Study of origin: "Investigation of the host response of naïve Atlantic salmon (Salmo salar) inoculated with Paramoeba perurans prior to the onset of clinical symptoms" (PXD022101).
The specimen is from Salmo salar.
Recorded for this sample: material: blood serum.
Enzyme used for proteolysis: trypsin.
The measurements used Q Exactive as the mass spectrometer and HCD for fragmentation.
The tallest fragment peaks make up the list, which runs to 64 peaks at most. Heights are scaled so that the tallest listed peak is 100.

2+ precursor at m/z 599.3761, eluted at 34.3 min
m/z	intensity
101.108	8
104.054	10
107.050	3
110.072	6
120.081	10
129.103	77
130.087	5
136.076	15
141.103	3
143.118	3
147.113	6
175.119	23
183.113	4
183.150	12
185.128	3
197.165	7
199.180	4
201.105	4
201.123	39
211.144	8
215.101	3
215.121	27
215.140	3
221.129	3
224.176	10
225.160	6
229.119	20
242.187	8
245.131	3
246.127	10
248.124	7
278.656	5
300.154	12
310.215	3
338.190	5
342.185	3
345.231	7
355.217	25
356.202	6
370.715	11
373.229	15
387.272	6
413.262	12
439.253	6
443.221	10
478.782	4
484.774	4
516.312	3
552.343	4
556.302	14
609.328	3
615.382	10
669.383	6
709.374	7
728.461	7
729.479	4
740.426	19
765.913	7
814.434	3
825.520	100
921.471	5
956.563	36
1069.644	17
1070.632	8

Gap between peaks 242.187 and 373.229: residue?
Taking the difference yields 131.042, in agreement with methionine (M), residue mass 131.040.

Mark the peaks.
175.12 → y1 +R
387.27 → y3 +IV
516.31 → y4 +E
615.38 → y5 +V
728.46 → y6 +I
825.52 → y7 +P
413.26 → y7 2+
956.56 → y8 +M
478.78 → y8 2+
1069.64 → y9 +L
242.19 → b2 +KL
373.23 → b3 +M
224.18 → b2-H2O
225.16 → b2-NH3
355.22 → b3-H2O
356.20 → b3-NH3
101.11 → a1
345.23 → a3
183.15 → internal PI-CO
201.12 → internal VE-CO
211.14 → internal PI
229.12 → internal VE
245.13 → internal LM
310.22 → internal PIV
342.19 → internal LMP
439.25 → internal PIVE
552.34 → internal PIVEI
104.05 → Imm-M

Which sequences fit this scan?
KLMPIVEIVR (confidence 0.99)